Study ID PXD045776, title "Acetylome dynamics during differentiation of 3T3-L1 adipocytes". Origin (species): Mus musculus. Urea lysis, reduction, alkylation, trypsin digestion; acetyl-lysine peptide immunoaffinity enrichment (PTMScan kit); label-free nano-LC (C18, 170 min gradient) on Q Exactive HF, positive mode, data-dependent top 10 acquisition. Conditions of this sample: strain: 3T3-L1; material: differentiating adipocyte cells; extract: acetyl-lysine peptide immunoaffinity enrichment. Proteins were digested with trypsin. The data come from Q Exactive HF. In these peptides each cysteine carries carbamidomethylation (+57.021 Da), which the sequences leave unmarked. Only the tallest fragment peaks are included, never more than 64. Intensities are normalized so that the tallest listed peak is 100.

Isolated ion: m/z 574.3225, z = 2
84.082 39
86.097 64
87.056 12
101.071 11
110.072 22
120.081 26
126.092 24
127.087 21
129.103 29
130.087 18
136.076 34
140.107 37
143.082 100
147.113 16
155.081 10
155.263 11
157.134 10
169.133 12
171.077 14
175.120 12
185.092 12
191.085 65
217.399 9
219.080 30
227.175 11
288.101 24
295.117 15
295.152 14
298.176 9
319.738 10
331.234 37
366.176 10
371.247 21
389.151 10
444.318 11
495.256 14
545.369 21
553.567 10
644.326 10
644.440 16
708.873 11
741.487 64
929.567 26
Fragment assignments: 191.085 a2; 86.097 imm L/I; 741.487 y6; 84.082 imm K-NH3; 331.234 y2; 219.080 b2; 129.103 y1-H2O; 929.567 y8; 288.101 b3-H2O; 371.247 y6^2; 545.369 y4; 130.087 y1-NH3; 147.113 y1; 644.440 y5; 444.318 y3; 389.151 b4-H2O; 298.176 int. TPV
Putative peptide: SMSTPVTLK(+56.03)K - 0.90
Elemental formula: C50H90N12O16S | Matched intensity: 51% | Backbone bonds with an ion: 7 of 9 | Neutral mass: 1146.630 Da